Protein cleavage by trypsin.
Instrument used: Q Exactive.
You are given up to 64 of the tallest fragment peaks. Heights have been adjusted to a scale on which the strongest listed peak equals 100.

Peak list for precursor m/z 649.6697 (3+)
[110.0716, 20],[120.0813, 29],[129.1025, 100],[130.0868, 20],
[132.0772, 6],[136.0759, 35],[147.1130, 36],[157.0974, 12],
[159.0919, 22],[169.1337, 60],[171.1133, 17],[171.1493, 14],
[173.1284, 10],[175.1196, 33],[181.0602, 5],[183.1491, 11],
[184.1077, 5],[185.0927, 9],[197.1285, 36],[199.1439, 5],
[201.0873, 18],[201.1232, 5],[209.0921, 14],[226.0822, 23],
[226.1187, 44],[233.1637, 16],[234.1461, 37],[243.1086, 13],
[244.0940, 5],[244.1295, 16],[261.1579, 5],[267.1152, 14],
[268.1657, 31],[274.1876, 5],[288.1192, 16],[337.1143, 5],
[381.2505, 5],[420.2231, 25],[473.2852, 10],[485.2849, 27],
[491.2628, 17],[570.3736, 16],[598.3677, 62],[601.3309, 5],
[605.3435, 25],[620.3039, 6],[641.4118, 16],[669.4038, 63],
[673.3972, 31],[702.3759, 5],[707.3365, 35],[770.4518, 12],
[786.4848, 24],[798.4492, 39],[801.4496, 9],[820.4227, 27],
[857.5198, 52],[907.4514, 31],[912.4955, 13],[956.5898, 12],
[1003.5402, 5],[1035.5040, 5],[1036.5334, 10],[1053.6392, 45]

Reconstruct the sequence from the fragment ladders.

Converting the precursor at m/z 649.6697 (3+) to neutral mass gives 1945.987 Da.

y ions: C-terminus first, starting mass water plus a proton (19.018):
y1 147.1130: +128.0952 = K
y2 234.1461: +87.0331 = S
y3 420.2231: +186.0770 = W
y4 491.2628: +71.0397 = A
y5 620.3039: +129.0411 = E
y6 707.3365: +87.0326 = S
y7 820.4227: +113.0862 = L/I
y8 907.4514: +87.0287 = S
y9 1035.5040: +128.0526 = Q
End of the y ladder to MH+: 911.49 = an unassigned stretch

b ions, from the N-terminus, starting at a proton (1.007):
b? 485.2849: +484.2776 = an unassigned stretch
b? 598.3677: +113.0828 = L/I
b? 669.4038: +71.0361 = A
b? 798.4492: +129.0454 = E
b? 912.4955: +114.0463 = N

Together the steps give [484.2776]LAENQSLSEAWSK, with each open stretch written as its mass. L is written for L/I.

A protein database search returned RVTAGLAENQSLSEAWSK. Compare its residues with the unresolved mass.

484.2776 Da is RVTAG, whose residues add up to 484.276.
Peptide mass: 1945.986 Da (calculated).

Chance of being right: 0.99
Peak identities:
y1-H2O	129.1025
y1-NH3	130.0868
y1	147.1130
immonium W	159.0919
y2	234.1461
int SEA	288.1192
y3	420.2231
b5	485.2849
y4	491.2628
a6	570.3736
b6	598.3677
y5	620.3039
a7	641.4118
b7	669.4038
y6	707.3365
a8	770.4518
b8	798.4492
y7	820.4227
y8	907.4514
b9	912.4955
y9	1035.5040
Likely interfering peptide: DKPVALSIVQAR, charge 2, m/z 648.88; its peaks: y1 175.1196, b2 244.1295, y4 473.2852, y6 673.3972, y7 786.4848, y8 857.5198, y9 956.5898, y10 1053.6392